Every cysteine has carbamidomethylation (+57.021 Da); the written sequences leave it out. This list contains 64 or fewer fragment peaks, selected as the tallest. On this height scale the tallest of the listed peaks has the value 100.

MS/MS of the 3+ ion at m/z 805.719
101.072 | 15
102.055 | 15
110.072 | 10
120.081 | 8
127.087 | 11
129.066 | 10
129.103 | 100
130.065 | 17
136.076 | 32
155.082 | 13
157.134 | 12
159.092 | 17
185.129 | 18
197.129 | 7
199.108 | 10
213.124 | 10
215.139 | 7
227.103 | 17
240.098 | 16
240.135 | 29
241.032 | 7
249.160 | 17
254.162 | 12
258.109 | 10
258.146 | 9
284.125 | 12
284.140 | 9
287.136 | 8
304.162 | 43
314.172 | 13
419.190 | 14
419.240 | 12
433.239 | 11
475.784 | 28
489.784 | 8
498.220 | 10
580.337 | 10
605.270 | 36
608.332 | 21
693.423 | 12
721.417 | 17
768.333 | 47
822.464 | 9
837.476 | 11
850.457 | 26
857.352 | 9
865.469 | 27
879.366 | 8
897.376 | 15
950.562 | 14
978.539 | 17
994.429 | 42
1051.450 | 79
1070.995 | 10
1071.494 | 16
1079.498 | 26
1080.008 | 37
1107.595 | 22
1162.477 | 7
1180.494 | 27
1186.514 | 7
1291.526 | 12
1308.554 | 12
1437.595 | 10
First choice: KEPRAPWIEQEGPEYWDRE
Confidence: 0.99
PTMs: none | Chemical formula: C109H155N29O34 | Neutral mass: 2414.135 Da | Order not shown by the fragments: K1-E2, P3-W7, R18-E19
Fragment matches: {"101.072": "immonium Q", "102.055": "immonium E", "127.087": "internal GP-CO", "136.076": "immonium Y", "155.082": "internal GP", "159.092": "immonium W", "199.108": "internal EP-CO", "227.103": "internal EP", "240.098": "internal EQ-H2O", "240.135": "b2-H2O+", "254.162": "internal PR", "258.109": "internal EQ", "258.146": "b2+", "284.125": "internal EGP", "284.140": "internal PW", "287.136": "y2-NH3+", "304.162": "y2+", "419.190": "y3+", "433.239": "b7++", "489.784": "b8++", "605.270": "y4+", "608.332": "internal PRAPW", "721.417": "internal PRAPWI", "768.333": "y5+", "837.476": "a7+", "865.469": "b7+", "879.366": "y6-H2O+", "897.376": "y6+", "994.429": "y7+", "1051.450": "y8+", "1070.995": "y17-NH3++", "1071.494": "y17-NH3++ M+1", "1079.498": "y17++", "1080.008": "y17++ M+1", "1107.595": "b9+", "1162.477": "y9-H2O+", "1180.494": "y9+", "1291.526": "y10-NH3+", "1308.554": "y10+", "1437.595": "y11+"}

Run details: Derived from Homo sapiens. Sample conditions: strain: EBV-transformed B-lymphoblastoid cell line; material: cells; medium: RPMI with 10% fetal calf serum; extract: HLA-DQ bound peptides, anti-DQ affinity purification and acid elution; method: nano-LC C18, Q Exactive data-dependent acquisition, positive mode. Fragmented using HCD.